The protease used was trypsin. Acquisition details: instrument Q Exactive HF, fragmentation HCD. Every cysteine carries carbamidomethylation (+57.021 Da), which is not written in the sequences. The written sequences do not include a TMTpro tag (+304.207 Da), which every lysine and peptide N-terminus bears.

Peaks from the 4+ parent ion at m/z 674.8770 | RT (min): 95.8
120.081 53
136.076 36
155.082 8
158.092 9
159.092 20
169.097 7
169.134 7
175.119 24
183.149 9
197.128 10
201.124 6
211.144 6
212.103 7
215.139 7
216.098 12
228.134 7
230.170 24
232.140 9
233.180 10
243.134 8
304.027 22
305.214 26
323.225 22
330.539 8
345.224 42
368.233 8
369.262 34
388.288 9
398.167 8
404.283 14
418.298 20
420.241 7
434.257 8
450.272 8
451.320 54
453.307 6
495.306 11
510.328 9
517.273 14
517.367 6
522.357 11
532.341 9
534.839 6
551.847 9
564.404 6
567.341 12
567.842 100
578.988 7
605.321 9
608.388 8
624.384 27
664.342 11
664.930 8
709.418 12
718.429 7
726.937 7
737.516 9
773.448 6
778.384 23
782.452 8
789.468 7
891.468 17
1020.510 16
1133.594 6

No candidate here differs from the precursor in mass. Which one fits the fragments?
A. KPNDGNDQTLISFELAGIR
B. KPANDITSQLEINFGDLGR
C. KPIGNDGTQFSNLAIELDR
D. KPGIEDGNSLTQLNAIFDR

Best fit: B
b and y ions matched: 4 for A, 17 for B, 3 for C and 3 for D.

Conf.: 0.99
Fragment assignments: [(120.081, "F immonium"), (158.092, "y1-NH3"), (169.097, "int(PA)"), (175.119, "y1"), (197.128, "int(IT-H2O)"), (215.139, "int(IT)"), (216.098, "int(SQ)"), (228.134, "int(IN)"), (232.140, "y2"), (243.134, "int(LE)"), (305.214, "intact tag"), (345.224, "y3"), (369.262, "b1++"), (398.167, "int(PAND)"), (453.307, "b3++"), (510.328, "b4++"), (517.273, "y5"), (567.842, "b5++"), (624.384, "b6++"), (664.342, "y6"), (709.418, "b8-H2O++"), (718.429, "b8++"), (737.516, "b1"), (773.448, "b9-H2O++"), (778.384, "y7"), (782.452, "b9++"), (891.468, "y8"), (1020.510, "y9"), (1133.594, "y10")]